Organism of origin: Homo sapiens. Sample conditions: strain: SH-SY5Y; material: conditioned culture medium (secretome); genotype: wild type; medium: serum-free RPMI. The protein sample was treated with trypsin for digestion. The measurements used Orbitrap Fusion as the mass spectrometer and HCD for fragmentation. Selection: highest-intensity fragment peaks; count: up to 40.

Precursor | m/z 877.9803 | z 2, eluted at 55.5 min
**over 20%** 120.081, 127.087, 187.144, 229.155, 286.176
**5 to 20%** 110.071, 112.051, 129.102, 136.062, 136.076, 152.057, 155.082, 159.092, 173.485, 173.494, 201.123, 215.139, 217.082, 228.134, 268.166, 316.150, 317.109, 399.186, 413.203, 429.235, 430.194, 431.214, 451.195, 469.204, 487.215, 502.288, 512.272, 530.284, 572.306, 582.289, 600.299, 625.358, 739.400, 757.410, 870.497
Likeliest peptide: TITDVINIGIGGSDLGPL (probable, 90%)
Modifications: none | Molecular formula: C77H131N19O27 | Monoisotopic mass: 1753.9462 Da | Error: -0.1 ppm | Backbone bonds with an ion: 7 of 17 | Protein: Glucose-6-phosphate isomerase (GPI, P06744) | Residues: 148-165 | Termini: one end was not made by the enzyme
Assignments:
| m/z | ion |
|---|---|
| 127.087 | int GP-28 |
| 155.082 | int GP |
| 187.144 | a2 |
| 215.139 | b2 |
| 217.082 | int TD |
| 228.134 | int IN |
| 229.155 | y2 |
| 268.166 | y3-18 |
| 286.176 | y3 |
| 316.150 | int TDV |
| 317.109 | int GGSD |
| 413.203 | b4-18 |
| 429.235 | int ITDV |
| 431.214 | b4 |
| 502.288 | a5 |
| 512.272 | b5-18 |
| 530.284 | b5 |
| 625.358 | b6-18 |
| 739.400 | b7-18 |
| 757.410 | b7 |
| 870.497 | b8 |